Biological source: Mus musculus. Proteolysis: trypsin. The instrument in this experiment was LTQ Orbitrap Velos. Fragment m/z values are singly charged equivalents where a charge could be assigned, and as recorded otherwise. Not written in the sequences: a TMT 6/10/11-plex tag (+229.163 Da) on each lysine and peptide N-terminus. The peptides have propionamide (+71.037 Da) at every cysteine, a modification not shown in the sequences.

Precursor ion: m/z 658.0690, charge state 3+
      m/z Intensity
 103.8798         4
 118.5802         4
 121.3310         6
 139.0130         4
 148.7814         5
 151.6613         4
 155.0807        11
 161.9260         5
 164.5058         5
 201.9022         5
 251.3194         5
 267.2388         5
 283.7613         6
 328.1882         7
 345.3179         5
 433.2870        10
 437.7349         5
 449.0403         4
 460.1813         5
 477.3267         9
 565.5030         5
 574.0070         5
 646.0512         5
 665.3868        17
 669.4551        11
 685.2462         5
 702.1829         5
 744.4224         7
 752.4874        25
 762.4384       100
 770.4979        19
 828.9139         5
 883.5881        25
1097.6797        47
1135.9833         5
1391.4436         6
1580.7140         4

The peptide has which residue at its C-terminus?
Residue: lysine (K).

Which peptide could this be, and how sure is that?
VLNLTLVDLPGMTK
Confidence: secure, 99%

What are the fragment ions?
  155.0807 PG internal
  328.1882 LVD internal
  477.3267 y2
  665.3868 y4
  669.4551 b4
  744.4224 y5-H2O
  752.4874 b5-H2O
  762.4384 y5
  770.4979 b5
  883.5881 b6
  1097.6797 b8

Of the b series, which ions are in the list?
b4, b5, b6 and b8.

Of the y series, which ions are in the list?
y2, y4 and y5.

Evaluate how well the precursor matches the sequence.
Theoretical m/z = 658.0687, thus error = +0.4 ppm.